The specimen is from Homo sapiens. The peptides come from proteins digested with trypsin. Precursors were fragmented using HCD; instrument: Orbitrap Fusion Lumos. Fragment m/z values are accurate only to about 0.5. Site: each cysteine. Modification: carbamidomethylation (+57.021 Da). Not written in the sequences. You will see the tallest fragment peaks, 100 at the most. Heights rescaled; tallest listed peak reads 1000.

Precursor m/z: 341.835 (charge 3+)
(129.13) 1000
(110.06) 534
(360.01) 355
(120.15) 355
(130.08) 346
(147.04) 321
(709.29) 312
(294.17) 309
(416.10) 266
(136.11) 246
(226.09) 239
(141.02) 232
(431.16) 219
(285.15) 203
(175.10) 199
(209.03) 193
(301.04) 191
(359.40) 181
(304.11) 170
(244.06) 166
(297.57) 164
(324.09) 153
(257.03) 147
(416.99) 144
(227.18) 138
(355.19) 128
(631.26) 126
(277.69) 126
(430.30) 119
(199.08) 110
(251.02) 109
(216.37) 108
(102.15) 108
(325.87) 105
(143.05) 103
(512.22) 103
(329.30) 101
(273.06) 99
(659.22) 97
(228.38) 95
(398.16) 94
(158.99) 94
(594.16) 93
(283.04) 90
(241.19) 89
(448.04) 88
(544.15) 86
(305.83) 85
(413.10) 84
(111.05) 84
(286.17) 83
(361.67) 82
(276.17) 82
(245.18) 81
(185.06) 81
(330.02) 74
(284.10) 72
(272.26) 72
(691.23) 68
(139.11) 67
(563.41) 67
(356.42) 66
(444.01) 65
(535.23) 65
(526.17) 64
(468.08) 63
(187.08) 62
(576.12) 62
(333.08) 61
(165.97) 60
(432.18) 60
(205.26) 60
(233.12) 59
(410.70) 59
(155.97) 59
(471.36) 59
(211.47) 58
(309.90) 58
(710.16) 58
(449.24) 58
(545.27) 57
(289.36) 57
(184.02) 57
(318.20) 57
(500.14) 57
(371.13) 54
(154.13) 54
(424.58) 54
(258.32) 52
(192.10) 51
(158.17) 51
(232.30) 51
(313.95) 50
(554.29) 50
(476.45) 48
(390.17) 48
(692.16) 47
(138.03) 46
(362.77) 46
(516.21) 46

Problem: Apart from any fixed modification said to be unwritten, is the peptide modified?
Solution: No, none to report.

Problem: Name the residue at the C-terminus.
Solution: It is arginine (R).

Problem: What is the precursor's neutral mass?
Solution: With 1.00728 as the proton mass, (m/z − 1.00728) × 3 = 1022.483 Da.

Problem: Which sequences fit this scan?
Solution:
1. KATEGSGSMR - 0.98

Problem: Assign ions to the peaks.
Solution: y1+ (175.10), b5++ (244.06), y6++ (297.57), b3+ (301.04), b8++ (360.01), b4+ (430.30), y6+ (594.16), b7+ (631.26)

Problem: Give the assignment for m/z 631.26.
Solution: The peak at m/z 631.26 belongs to b7+, i.e. the first 7 residues (KATEGSG), charge 1+.

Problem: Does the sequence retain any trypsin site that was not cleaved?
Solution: Cleavage did not occur after K1; the total is 1.

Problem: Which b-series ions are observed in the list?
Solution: b3, b4, b5, b7 and b8.